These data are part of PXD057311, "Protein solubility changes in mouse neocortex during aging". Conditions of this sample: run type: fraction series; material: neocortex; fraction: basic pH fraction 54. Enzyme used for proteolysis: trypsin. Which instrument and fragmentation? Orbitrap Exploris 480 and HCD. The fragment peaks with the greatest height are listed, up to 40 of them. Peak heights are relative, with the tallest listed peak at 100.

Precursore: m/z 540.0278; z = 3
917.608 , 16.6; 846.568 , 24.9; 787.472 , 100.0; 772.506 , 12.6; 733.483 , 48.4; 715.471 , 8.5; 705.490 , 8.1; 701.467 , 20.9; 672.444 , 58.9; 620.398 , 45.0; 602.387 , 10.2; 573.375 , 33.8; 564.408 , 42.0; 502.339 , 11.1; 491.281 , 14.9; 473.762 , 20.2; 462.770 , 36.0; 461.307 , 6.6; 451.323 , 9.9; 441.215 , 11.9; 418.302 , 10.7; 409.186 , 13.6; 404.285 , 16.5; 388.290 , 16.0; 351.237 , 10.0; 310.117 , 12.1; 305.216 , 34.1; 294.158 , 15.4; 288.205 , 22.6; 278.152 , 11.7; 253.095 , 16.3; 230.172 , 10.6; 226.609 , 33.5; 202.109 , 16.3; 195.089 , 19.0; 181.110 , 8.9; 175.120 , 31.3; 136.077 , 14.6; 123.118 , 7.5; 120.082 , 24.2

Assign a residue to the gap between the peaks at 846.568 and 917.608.
The observed gap, 71.040, agrees with the residue mass of alanine (A), 71.037.

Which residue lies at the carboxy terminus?
Leucine or isoleucine [L/I].

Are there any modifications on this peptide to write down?
Yes. Present: a TMTpro tag on the N-terminus and a TMTpro tag on K8.

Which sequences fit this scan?
(tmtpro)-LTTLLAHK(tmtpro)L (very high, 99%)

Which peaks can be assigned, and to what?
b4 at 733.483, b3 at 620.398, y2 at 564.408, tag ion at 305.216, b5 at 846.568, y3 at 701.467, b6 at 917.608, y4 at 772.506, b1 at 418.302, b3-18 at 602.387, y3^2 at 351.237, b4-18 at 715.471, a4 at 705.490

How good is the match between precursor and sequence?
The m/z should be 540.0231 in theory, so the error is +8.7 ppm.

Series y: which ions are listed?
y2, y3 and y4.

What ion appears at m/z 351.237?
Ion y3^2 is the peak at m/z 351.237: the last 3 residues (HKL), charge 2+.

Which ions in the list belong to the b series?
b1, b3, b4, b5 and b6.